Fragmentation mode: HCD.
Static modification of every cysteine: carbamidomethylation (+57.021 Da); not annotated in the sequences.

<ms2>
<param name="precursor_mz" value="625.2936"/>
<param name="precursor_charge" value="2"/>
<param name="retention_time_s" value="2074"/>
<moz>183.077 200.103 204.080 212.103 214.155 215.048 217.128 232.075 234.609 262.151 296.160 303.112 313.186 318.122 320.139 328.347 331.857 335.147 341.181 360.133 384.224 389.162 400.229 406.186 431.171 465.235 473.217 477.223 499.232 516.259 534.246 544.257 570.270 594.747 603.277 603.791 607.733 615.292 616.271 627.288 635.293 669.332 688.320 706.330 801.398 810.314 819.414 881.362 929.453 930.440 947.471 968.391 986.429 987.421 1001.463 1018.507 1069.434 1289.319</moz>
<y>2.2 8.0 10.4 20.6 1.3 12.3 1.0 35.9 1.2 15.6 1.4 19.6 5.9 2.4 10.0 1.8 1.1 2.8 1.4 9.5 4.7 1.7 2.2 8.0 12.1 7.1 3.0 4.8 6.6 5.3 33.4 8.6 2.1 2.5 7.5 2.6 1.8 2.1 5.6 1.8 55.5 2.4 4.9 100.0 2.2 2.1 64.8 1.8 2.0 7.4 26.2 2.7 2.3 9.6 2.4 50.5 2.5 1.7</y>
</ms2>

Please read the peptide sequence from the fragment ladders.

The neutral mass is 1248.573 Da for the 2+ precursor at m/z 625.2936.

y series, read from the C-terminus, beginning at water plus a proton (19.018):
y2 335.147: +316.129 = a gap that may be C(+57.02) + R (this step gives no order)
y3 406.186: +71.039 = A
y4 477.223: +71.037 = A
y5 534.246: +57.023 = G
y6 635.293: +101.047 = T
y7 706.330: +71.037 = A
y8 819.414: +113.084 = L/I
y9 947.471: +128.057 = Q
y10 1018.507: +71.036 = A
How far from the last y ion to MH+? 231.07 = a gap that may be A + C(+57.02) (this step gives no order)

Starting from a proton (1.007), the b series reads from the N-terminus:
b2 232.075: +231.068 = a gap that may be A + C(+57.02) (this step gives no order)
b3 303.112: +71.037 = A
b4 431.171: +128.059 = Q
b5 544.257: +113.086 = L/I
b6 615.292: +71.035 = A

What the steps support is [gap 231.068]AQLATGAA[gap 316.129]; they leave the rest open. Leu and Ile weigh the same, so both are written L.

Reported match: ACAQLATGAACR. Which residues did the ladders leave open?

231.068 = AC[Carbamidomethyl] (calculated 231.068)
316.129 = C[Carbamidomethyl]R (calculated 316.132)
Whole peptide: calculated 1248.570 Da, measured 1248.573.

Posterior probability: 99%
Peaks accounted for: int. AQ at 200.103 | a2 at 204.080 | b2 at 232.075 | b3 at 303.112 | int. AQL at 313.186 | y2-NH3 at 318.122 | y2 at 335.147 | int. CAQ at 360.133 | int. AQLA at 384.224 | y3-NH3 at 389.162 | y3 at 406.186 | b4 at 431.171 | y9-H2O++ at 465.235 | int. CAQL at 473.217 | y4 at 477.223 | a5 at 516.259 | y5 at 534.246 | b5 at 544.257 | b6 at 615.292 | y6 at 635.293 | y7-H2O at 688.320 | y7 at 706.330 | y8-H2O at 801.398 | y8 at 819.414 | y9-H2O at 929.453 | y9-NH3 at 930.440 | y9 at 947.471 | y10 at 1018.507